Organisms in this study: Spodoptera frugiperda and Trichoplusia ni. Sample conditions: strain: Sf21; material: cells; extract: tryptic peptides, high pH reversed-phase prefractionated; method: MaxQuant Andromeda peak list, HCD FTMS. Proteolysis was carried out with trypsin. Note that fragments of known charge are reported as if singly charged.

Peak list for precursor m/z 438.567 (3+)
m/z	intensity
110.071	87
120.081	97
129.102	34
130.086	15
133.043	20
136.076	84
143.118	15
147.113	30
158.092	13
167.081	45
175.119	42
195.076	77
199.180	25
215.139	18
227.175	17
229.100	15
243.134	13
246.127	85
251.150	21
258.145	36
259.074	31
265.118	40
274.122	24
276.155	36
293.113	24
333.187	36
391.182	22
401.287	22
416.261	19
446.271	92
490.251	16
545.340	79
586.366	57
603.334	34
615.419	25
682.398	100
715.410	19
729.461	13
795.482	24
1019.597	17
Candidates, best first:
1) EM(ox)ELLHVLTGR (prob. 0.99)
Modifications: oxidation on M2 | Bond coverage: 6 of 10 | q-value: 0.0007 | Measured neutral mass: 1312.679 Da | Residues the ladder does not order: E1-L4, T9-G10
Ions assigned:
* 110.071 = imm H
* 158.092 = y1-NH3
* 175.119 = y1
* 259.074 = b2-H2O
* 333.187 = y3
* 446.271 = y4
* 545.340 = y5
* 682.398 = y6
* 795.482 = y7
* 1019.597 = y9-H2O